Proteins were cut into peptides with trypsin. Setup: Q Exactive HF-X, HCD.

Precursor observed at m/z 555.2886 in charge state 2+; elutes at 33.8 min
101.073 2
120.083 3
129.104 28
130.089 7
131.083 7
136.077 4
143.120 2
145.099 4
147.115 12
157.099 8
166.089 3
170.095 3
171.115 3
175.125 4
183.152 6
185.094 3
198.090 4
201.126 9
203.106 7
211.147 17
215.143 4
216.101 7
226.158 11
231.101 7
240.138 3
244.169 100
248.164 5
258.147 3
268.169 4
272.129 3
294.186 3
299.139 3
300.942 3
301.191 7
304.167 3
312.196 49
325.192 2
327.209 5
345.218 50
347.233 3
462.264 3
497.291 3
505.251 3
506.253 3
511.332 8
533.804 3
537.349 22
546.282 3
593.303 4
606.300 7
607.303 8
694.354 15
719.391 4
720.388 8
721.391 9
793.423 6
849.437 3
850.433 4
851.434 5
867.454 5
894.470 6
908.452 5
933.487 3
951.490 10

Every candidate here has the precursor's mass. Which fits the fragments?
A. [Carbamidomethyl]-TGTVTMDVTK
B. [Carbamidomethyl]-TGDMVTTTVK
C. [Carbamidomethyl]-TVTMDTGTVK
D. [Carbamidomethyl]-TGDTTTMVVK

[Carbamidomethyl]-TGTVTMDVTK, listed as A.

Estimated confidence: very likely, 85%
Ion assignments: 129.104 = y1-H2O; 130.089 = y1-NH3; 131.083 = a1; 147.115 = y1; 198.090 = b2-H2O; 216.101 = b2; 248.164 = y2; 299.139 = b3-H2O; 347.233 = y3; 462.264 = y4; 546.282 = precursor-H2O²⁺; 593.303 = y5; 694.354 = y6; 793.423 = y7; 894.470 = y8; 933.487 = y9-H2O; 951.490 = y9